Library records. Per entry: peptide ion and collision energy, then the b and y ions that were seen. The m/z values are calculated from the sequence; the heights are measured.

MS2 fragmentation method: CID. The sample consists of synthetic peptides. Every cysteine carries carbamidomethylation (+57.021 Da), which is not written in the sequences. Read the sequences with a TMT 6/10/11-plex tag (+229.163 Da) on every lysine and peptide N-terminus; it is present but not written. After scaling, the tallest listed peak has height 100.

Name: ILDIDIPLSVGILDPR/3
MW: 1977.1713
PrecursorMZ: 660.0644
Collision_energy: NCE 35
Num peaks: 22
272.172 100 y2
385.232 3 y7^2+
387.199 60 y3
428.748 3 y8^2+
456.338 12 b2
500.283 21 y4
533.816 31 y10^2+
571.365 3 b3
590.358 5 y11^2+
613.367 21 y5
647.872 9 y12^2+
670.388 45 y6
684.449 9 b4
769.457 10 y7
799.476 12 b5
856.489 7 y8
912.560 76 b6
969.573 2 y9
1066.625 10 y10
1122.697 3 b8
1209.729 3 b9
1308.798 3 b10

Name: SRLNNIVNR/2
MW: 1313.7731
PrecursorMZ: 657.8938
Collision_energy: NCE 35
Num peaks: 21
289.162 17 y2
317.202 6 b1
350.719 6 b4^2+
388.230 11 y3
407.740 11 b5^2+
464.282 22 b6^2+
473.303 28 b2
499.796 17 y8^2+
501.314 28 y4
513.817 39 b7^2+
570.838 56 b8^2+
586.387 28 b3
615.357 94 y5
700.430 11 b4
729.400 17 y6
814.473 11 b5
842.484 44 y7
927.557 17 b6
998.585 11 y8
1026.626 28 b7
1140.669 100 b8

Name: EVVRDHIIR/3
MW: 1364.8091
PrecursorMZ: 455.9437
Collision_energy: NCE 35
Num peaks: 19
175.119 35 y1
269.677 9 y4^2+
288.203 10 y2
327.190 5 y5^2+
357.229 24 b4^2+
359.213 17 b1
401.287 12 y3
405.241 1 y6^2+
414.742 100 b5^2+
458.281 4 b2
483.272 37 b6^2+
504.309 16 y8^2+
538.346 68 y4
539.814 74 b7^2+
557.350 12 b3
596.356 65 b8^2+
653.373 16 y5
828.478 2 b5
965.537 1 b6